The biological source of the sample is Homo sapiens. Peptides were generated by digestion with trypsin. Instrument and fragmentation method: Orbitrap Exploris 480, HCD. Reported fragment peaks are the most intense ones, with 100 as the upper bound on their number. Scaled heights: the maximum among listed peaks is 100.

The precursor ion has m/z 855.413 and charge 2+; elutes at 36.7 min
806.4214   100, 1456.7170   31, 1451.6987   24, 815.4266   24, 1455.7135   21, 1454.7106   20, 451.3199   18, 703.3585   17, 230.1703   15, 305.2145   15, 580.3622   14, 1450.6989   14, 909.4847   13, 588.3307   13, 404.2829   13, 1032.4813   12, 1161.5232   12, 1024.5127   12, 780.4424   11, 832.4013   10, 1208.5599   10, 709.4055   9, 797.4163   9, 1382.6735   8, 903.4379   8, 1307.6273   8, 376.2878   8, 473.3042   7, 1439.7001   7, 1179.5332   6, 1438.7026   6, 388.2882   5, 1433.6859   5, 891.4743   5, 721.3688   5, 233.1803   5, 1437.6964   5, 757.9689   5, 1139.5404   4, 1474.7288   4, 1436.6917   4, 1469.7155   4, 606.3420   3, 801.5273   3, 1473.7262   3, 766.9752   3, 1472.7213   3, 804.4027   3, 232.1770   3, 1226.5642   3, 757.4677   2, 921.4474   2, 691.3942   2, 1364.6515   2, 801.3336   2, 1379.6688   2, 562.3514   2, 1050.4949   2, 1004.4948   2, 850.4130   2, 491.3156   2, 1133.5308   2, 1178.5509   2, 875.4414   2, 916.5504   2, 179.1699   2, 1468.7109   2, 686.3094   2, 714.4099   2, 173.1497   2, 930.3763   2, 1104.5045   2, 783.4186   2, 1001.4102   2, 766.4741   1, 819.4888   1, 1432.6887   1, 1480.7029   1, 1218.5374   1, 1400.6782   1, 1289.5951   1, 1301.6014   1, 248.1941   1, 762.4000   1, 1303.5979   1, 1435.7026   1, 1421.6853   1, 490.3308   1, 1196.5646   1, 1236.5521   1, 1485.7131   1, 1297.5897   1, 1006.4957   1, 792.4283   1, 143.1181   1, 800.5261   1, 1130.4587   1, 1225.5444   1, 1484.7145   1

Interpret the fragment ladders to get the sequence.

Precursor: m/z 855.413; charge: 2+; neutral mass: 1708.811 Da.

y ladder (C-terminus first), start = water + proton (19.018):
y1 451.3199: +432.3021 = K(+304.21)
y2 580.3622: +129.0423 = E
y3 709.4055: +129.0433 = E
y4 780.4424: +71.0369 = A
y5 909.4847: +129.0423 = E
y6 1024.5127: +115.0280 = D
y7 1139.5404: +115.0277 = D
Subtract the last y ion from the whole peptide (MH+): 570.28 = a stretch of undetermined residues

b ladder as read from the N-terminus, with a proton (1.007) as the base:
b1 404.2829: +403.2756 = V with the terminal +304.21
b(n) 686.3094: +282.0265 = a stretch of undetermined residues
b(n) 801.3336: +115.0242 = D
b(n) 930.3763: +129.0427 = E
b(n) 1001.4102: +71.0339 = A
b(n) 1130.4587: +129.0485 = E
From: last b ion; to: whole peptide (MH+ - H2O); difference: 561.35 = a mass that would fit E + K(+304.21)

From b 404.2829, y 1139.5404 and the neutral mass: 167.00 = S(+79.97)

The spectrum is assigned to (+304.21)-VS(+79.97)DDEAEEK(+304.21), calculated mass 1708.805 Da.

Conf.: 99%
Peak assignments: 806.42 -> p-H3PO4++, 451.32 -> y1, 703.36 -> b4-H3PO4, 305.21 -> intact tag, 580.36 -> y2, 909.48 -> y5, 588.33 -> b3-H3PO4, 404.28 -> b1, 1032.48 -> b7-H3PO4, 1161.52 -> b8-H3PO4, 1024.51 -> y6, 780.44 -> y4, 832.40 -> b5-H3PO4, 1208.56 -> y8-H3PO4, 709.41 -> y3, 903.44 -> b6-H3PO4, 376.29 -> a1, 473.30 -> b2-H3PO4, 891.47 -> y5-H2O, 1139.54 -> y7, 691.39 -> y3-H2O, 801.33 -> b4, 562.35 -> y2-H2O, 686.31 -> b3, 930.38 -> b5, 1001.41 -> b6, 1006.50 -> y6-H2O, 1130.46 -> b7